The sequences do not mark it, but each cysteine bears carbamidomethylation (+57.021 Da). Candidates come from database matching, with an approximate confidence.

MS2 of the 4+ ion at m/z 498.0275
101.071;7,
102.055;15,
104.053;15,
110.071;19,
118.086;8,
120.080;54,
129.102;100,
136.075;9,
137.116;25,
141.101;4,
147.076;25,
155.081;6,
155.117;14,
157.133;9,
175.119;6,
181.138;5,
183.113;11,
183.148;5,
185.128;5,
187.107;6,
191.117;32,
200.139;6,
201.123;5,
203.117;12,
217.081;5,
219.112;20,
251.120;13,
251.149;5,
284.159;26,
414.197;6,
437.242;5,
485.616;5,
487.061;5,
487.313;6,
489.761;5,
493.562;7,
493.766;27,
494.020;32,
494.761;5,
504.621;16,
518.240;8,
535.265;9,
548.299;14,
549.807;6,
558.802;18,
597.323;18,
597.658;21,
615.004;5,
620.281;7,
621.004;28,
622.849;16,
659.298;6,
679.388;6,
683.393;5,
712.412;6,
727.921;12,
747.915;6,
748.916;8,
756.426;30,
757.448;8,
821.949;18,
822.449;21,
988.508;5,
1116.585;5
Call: KAFMGPLKKDRIAKEEGA
Confidence in the match: confident, 99%
PTMs: none
Molecular formula: C88H149N25O25S
Calculated mass: 1988.0877 Da
Mass error: -3.4 ppm
Share of listed intensity explained: 61%
Organism: Homo sapiens
Observed mass: 1988.081 Da
Residues the ladder does not order: R11-E16, G17-A18
Explained peaks: {"120.080": "Imm-F", "191.117": "int(AF-CO)", "494.020": "precursor-NH3++++ 13C", "756.426": "y14++", "621.004": "y17+++", "493.766": "precursor-NH3++++", "147.076": "y2", "597.658": "y16+++ 13C", "822.449": "y15++ 13C", "219.112": "int(AF)", "821.949": "y15++", "558.802": "y10++", "597.323": "y16+++", "622.849": "y11++", "504.621": "y14+++", "104.053": "Imm-M", "102.055": "Imm-E", "548.299": "y15+++", "727.921": "y13++", "183.113": "b2-NH3", "535.265": "b5", "157.133": "int(IA-CO)", "518.240": "b5-NH3", "747.915": "y14-NH3++", "679.388": "y12++", "200.139": "b2", "155.081": "int(GP)", "549.807": "b10-H2O++", "185.128": "int(IA)", "988.508": "y9", "1116.585": "y10", "485.616": "y13+++", "494.761": "y9++", "437.242": "y8++", "615.004": "b16+++"}

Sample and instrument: This one is from Homo sapiens. Conditions of this sample: material: cell lysate; method: SILAC, Q Exactive; silac pair: MCF-10A vs MCF-7. For these spectra the fragmentation method was HCD.